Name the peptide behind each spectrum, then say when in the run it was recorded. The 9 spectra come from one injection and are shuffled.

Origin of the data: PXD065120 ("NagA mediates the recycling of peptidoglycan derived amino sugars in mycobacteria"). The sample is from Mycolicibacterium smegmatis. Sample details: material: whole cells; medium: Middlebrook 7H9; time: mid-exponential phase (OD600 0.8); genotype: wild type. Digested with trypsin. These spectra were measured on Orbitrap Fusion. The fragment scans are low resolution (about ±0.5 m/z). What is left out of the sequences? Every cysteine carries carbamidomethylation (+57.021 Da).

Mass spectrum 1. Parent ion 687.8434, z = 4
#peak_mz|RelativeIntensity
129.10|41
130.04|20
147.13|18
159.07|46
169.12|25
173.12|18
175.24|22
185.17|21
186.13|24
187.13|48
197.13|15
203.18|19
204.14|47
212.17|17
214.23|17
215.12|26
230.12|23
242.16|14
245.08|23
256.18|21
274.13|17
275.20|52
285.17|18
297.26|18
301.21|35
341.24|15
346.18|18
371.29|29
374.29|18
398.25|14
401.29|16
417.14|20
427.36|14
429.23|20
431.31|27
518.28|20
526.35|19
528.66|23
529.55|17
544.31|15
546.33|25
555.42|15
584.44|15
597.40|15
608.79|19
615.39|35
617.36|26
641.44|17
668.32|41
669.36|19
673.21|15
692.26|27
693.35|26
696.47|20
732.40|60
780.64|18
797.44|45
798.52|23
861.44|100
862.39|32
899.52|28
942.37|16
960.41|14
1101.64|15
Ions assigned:
  147.13 y1
  204.14 y2
  275.20 y3
  374.29 y4
  544.31 y6
  615.39 y7
  899.52 y9
  1101.64 y11
  780.64 y15²⁺
  546.33 b4
  617.36 b5
  732.40 b6
  861.44 b7
  431.31 b7²⁺
  960.41 b8
  129.10 y1-H2O
  186.13 y2-H2O
  187.13 y2-NH3
  526.35 y6-H2O
  518.28 a4
  597.40 y7-H2O or y18³⁺
  862.39 b7 13C
Shortlist:
1) M(+15.99)REIADEVGATLMVDMAHFAGLVAGK	very high
Recorded at 106.4 min

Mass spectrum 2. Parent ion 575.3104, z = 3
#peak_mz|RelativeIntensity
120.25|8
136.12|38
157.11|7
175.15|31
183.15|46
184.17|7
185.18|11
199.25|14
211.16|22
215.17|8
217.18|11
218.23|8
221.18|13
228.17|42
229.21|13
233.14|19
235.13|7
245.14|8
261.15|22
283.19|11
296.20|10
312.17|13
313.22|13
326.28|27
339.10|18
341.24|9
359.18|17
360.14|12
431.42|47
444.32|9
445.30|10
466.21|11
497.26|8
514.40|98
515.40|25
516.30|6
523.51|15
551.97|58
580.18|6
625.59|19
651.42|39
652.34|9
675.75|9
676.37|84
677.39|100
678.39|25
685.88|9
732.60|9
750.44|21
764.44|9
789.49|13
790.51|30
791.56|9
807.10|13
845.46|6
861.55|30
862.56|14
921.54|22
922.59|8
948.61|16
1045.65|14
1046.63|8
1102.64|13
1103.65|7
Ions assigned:
  175.15 y1
  514.40 y4
  651.42 y5
  326.28 y5²⁺
  764.44 y6
  861.55 y7
  431.42 y7²⁺
  948.61 y8
  1045.65 y9
  523.51 y9²⁺
  1102.64 y10
  551.97 y10²⁺
  625.59 y11²⁺
  732.60 y13²⁺
  261.15 b2
  157.11 y1-H2O
  497.26 y4-NH3
  845.46 b8-H2O
  233.14 a2
  120.25 immonium F
  136.12 immonium Y
  515.40 y4 13C
  652.34 y5 13C
  862.56 y7 13C
  1046.63 y9 13C
  1103.65 y10 13C
Shortlist:
1) YPLTFGPSPIHPLER	very high
Recorded at 69.5 min

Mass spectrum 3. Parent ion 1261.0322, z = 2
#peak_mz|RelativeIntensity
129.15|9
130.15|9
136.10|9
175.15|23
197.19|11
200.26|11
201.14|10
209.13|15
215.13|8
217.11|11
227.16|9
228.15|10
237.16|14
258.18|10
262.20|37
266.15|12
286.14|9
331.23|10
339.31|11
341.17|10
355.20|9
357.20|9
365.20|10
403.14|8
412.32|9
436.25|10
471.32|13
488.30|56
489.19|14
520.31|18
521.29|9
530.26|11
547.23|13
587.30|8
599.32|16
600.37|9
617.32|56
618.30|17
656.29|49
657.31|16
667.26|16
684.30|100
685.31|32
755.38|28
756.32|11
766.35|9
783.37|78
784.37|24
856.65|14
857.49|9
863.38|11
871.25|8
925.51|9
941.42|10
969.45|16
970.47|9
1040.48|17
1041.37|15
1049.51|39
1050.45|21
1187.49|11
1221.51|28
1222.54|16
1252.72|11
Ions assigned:
  175.15 y1
  262.20 y2
  488.30 y4
  617.32 y5
  863.38 y7
  1049.51 y9
  1221.51 y11
  217.11 b2
  547.23 b5
  684.30 b6
  783.37 b7
  969.45 b8
  1040.48 b9
  1187.49 b10
  599.32 y5-H2O
  286.14 b3-H2O
  530.26 b5-NH3
  667.26 b6-NH3
  766.35 b7-NH3
  656.29 a6
  755.38 a7
  941.42 a8
  489.19 y4 13C
  618.30 y5 13C
  685.31 b6 13C
  784.37 b7 13C
  970.47 b8 13C
  1050.45 y9 13C
  1222.54 y11 13C
Shortlist:
1) DTSDQHVWAFLGDGEMDEPESR	very high
Recorded at 89.8 min

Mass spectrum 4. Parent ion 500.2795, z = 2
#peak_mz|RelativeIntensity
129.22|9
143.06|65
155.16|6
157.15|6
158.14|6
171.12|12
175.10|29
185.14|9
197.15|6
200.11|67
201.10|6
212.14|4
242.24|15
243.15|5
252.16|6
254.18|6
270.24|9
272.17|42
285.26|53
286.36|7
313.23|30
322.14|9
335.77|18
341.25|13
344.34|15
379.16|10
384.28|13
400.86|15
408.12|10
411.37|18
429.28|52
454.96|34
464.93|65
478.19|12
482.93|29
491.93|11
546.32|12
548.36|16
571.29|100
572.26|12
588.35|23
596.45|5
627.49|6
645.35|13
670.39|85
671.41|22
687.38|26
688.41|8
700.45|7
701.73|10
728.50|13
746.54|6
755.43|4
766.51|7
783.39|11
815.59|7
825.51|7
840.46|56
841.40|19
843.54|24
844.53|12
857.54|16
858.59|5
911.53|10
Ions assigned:
  175.10 y1
  272.17 y2
  588.35 y4
  687.38 y5
  344.34 y5²⁺
  400.86 y6²⁺
  857.54 y7
  429.28 y7²⁺
  464.93 y8²⁺
  143.06 b2
  200.11 b3
  313.23 b4
  728.50 b7
  825.51 b8
  157.15 y1-H2O
  158.14 y1-NH3
  254.18 y2-H2O
  571.29 y4-NH3
  670.39 y5-NH3
  783.39 y6-NH3
  840.46 y7-NH3
  911.53 y8-NH3
  384.28 a5
  700.45 a7
  671.41 y5-NH3 13C
  688.41 y5 13C
  841.40 y7-NH3 13C
  858.59 y7 13C
Shortlist:
1) AAGLVCRPR	very high
Recorded at 22.0 min

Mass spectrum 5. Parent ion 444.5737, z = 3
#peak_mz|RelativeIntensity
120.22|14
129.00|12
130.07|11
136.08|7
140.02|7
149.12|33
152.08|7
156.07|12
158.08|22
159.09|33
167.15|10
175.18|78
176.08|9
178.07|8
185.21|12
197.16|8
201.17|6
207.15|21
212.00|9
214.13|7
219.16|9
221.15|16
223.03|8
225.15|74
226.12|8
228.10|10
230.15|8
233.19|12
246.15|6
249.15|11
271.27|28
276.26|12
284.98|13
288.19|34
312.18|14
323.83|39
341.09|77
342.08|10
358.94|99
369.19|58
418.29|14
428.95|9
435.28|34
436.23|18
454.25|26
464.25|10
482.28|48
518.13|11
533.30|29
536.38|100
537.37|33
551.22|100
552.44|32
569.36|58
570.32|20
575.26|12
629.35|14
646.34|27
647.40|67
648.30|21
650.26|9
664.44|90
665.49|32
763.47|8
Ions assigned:
  175.18 y1
  288.19 y2
  435.28 y3
  536.38 y4
  664.44 y5
  763.47 y6
  225.15 b2
  312.18 b3
  369.19 b4
  185.21 b4²⁺
  569.36 b6
  271.27 y2-NH3
  418.29 y3-NH3
  207.15 b2-H2O
  464.25 b5-H2O
  276.26 b6-H2O²⁺
  197.16 a2
  454.25 a5
  482.28 b5 or y8²⁺
  120.22 immonium F
  537.37 y4 13C
  570.32 b6 13C
  665.49 y5 13C
Shortlist:
1) HSSGLSVQTFLR	very high
Recorded at 50.5 min

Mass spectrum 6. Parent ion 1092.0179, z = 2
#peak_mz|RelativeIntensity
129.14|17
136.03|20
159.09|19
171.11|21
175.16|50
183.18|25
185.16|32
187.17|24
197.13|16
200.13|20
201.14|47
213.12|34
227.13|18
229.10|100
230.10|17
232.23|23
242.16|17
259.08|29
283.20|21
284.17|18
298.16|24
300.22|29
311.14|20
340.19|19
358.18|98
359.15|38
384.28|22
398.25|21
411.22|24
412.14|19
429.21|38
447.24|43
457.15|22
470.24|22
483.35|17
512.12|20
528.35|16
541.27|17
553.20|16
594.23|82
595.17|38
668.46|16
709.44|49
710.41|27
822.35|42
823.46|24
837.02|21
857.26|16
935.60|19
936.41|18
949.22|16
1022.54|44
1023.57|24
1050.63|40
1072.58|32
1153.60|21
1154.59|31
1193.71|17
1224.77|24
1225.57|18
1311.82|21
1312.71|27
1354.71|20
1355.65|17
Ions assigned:
  175.16 y1
  232.23 y2
  447.24 y5
  594.23 y6
  709.44 y7
  822.35 y8
  935.60 y9
  1022.54 y10
  1153.60 y11
  229.10 b2
  358.18 b3
  457.15 b4
  528.35 b5
  340.19 b3-H2O
  668.46 b7-H2O
  201.14 a2
  429.21 a4 or y5-H2O
  595.17 y6 13C
  710.41 y7 13C
  823.46 y8 13C
  1023.57 y10 13C
Shortlist:
1) VEEVAGTGESAMSLIDFGSAGR	very high
Recorded at 93.5 min

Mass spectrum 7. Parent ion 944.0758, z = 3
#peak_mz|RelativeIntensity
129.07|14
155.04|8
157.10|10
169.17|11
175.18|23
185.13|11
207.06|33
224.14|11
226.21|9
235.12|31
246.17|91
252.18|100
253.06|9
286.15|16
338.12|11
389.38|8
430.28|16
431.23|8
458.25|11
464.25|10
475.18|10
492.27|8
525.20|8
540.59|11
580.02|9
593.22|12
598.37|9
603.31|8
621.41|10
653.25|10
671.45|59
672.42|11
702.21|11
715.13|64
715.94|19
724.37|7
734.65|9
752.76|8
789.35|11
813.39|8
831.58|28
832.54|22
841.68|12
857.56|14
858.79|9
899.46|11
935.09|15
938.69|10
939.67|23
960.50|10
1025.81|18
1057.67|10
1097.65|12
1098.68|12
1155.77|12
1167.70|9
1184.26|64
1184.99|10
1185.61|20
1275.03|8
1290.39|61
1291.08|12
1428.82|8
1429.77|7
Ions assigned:
  175.18 y1
  246.17 y2
  458.25 y4
  621.41 y5
  389.38 y6²⁺
  598.37 y10²⁺
  939.67 y15²⁺
  1025.81 y17²⁺
  1155.77 y19²⁺
  1184.26 y20²⁺
  1290.39 y22²⁺
  252.18 b2
  464.25 b4
  157.10 y1-H2O
  603.31 y5-H2O
  235.12 b2-NH3
  224.14 a2
Shortlist:
1) HNPDGPYGDFYVWSDTSDRYPDAR	very high
Recorded at 69.1 min

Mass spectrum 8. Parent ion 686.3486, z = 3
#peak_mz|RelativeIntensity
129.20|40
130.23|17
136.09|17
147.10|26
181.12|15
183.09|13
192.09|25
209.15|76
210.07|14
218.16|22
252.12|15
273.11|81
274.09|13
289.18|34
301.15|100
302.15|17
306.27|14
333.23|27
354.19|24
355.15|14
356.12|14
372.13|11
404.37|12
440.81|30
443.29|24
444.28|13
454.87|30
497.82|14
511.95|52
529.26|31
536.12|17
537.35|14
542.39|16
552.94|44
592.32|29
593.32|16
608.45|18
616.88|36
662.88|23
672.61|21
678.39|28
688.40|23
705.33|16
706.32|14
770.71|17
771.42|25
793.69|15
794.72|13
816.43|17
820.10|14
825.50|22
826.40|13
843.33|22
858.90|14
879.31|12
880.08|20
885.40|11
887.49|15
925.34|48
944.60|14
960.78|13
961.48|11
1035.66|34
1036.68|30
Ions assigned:
  147.10 y1
  218.16 y2
  289.18 y3
  688.40 y7
  825.50 y8
  1035.66 y10
  879.31 y18²⁺
  960.78 y19²⁺
  301.15 b2
  372.13 b3
  443.29 b4
  542.39 b5
  771.42 b8
  454.87 b9²⁺
  511.95 b10²⁺
  616.88 b12²⁺
  529.26 b15³⁺
  552.94 b16³⁺
  885.40 b17²⁺
  129.20 y1-H2O
  354.19 b3-H2O
  273.11 a2
  136.09 immonium Y
  826.40 y8 13C
Shortlist:
1) HYAAVGGDHNPIHTNAIAAK	very high
Recorded at 27.1 min

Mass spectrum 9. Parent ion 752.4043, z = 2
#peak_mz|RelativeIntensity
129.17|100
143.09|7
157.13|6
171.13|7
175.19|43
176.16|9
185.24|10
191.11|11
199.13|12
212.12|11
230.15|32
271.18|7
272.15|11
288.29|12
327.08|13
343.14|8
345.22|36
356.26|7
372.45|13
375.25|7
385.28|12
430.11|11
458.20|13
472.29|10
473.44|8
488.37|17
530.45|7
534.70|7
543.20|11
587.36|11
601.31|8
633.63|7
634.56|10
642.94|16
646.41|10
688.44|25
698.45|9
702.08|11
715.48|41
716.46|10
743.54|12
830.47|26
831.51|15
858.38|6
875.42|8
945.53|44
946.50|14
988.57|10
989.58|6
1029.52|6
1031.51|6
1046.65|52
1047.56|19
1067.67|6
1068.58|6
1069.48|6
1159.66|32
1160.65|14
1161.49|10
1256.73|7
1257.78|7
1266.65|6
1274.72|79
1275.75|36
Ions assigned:
  175.19 y1
  288.29 y2
  488.37 y4
  587.36 y5
  715.48 y6
  830.47 y7
  945.53 y8
  1046.65 y9
  1159.66 y10
  1274.72 y11
  702.08 y12²⁺
  230.15 b2
  345.22 b3
  458.20 b4
  157.13 y1-H2O
  271.18 y2-NH3
  698.45 y6-NH3
  1029.52 y9-NH3
  1256.73 y11-H2O
  212.12 b2-H2O
  327.08 b3-H2O
  646.41 a6
  988.57 a9
  743.54 precursor-H2O²⁺
  716.46 y6 13C
  831.51 y7 13C
  946.50 y8 13C
  1047.56 y9 13C
  1160.65 y10 13C
  1257.78 y11-H2O 13C
  1275.75 y11 13C
Shortlist:
1) TKDLTDDQVTVLR	very high
Recorded at 38.1 min